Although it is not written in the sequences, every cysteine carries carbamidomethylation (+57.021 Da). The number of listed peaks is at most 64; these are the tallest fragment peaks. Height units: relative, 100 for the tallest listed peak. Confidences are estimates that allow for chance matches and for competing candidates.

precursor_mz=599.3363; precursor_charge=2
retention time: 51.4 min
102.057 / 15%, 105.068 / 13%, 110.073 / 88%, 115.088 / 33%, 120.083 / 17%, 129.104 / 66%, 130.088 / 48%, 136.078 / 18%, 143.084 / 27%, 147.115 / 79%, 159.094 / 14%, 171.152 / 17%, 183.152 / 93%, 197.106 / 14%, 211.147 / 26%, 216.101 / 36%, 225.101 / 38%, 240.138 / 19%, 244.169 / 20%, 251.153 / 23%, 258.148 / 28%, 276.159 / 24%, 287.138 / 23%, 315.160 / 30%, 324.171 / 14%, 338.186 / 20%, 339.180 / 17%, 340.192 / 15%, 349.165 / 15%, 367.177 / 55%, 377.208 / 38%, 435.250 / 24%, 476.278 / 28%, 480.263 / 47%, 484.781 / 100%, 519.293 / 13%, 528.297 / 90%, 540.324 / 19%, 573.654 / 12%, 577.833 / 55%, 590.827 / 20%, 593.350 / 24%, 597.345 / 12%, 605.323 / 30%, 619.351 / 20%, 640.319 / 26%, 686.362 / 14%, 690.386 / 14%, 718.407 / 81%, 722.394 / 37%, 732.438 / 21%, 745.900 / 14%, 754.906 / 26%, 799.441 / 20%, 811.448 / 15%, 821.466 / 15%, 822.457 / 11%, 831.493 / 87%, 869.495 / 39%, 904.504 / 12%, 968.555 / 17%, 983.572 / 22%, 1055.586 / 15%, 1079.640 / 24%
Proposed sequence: (carb)-VSHLIEVTEK
Confidence in the match: 0.90
Formula: C52H88N14O18; Backbone bonds with an ion: 9 of 9; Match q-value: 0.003; Taxon: Brochothrix thermosphacta; Observed mass: 1196.658 Da; Order not shown by the fragments: none
What each peak is: 484.781 -> y8(2+), 528.297 -> y9(2+), 110.073 -> immonium H, 831.493 -> y7, 718.407 -> y6, 147.115 -> y1, 129.104 -> y1-H2O, 367.177 -> b3, 130.088 -> y1-NH3, 480.263 -> b4, 377.208 -> y3, 225.101 -> internal SH, 722.394 -> b6, 115.088 -> a1, 605.323 -> y5, 258.148 -> y2-H2O, 476.278 -> y4, 143.084 -> b1, 276.159 -> y2, 593.350 -> b5, 251.153 -> internal HL, 590.827 -> parent-NH3(2+), 338.186 -> internal SHL, 339.180 -> a3, 968.555 -> y8, 821.466 -> b7, 349.165 -> b3-H2O, 102.057 -> immonium E, 1055.586 -> y9, 197.106 -> internal SH-CO, 519.293 -> y9-H2O(2+), 904.504 -> b8-H2O

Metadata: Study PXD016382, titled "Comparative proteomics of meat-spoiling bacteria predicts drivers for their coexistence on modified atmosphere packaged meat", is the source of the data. Sample conditions: material: bacterial cells; medium: meat simulation medium; time: exponential growth phase. Digestion: trypsin. Setup: Q Exactive HF-X, HCD.